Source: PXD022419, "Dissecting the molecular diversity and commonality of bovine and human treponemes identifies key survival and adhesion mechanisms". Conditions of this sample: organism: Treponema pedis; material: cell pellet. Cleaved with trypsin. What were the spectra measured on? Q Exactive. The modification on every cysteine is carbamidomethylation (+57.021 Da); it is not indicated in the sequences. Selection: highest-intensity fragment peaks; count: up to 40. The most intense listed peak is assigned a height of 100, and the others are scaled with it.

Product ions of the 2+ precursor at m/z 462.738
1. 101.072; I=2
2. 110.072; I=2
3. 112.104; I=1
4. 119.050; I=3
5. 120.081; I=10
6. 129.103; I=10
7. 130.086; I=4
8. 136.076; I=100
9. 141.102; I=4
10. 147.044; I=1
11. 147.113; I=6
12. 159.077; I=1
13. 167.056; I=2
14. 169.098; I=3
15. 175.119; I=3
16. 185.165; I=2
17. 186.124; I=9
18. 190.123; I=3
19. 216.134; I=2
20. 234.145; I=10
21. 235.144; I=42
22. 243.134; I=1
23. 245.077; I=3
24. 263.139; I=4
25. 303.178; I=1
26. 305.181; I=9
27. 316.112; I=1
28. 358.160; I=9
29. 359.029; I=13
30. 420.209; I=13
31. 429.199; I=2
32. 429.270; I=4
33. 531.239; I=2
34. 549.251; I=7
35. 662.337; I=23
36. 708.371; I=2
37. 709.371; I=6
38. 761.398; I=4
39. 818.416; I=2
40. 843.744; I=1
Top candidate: YVLEDASK (confidence 0.99)
Elemental formula: C41H65N9O15; Calculated monoisotopic mass: 923.4600 Da; Explained intensity: 77%; Bonds covered: 7 of 7; Neutral mass: 923.461 Da; Order not fixed by the main ion series: none
What each peak is: 136.076 immonium Y; 235.144 a2; 662.337 y6; 420.209 y4; 129.103 y1-18; 234.145 y2; 305.181 y3; 358.160 int(LED); 549.251 y5; 147.113 y1; 130.086 y1-17; 263.139 b2; 761.398 y7; 245.077 int(ED); 216.134 y2-18; 531.239 y5-18; 429.199 int(LEDA); 243.134 int(LE); 159.077 int(AS); 316.112 int(EDA)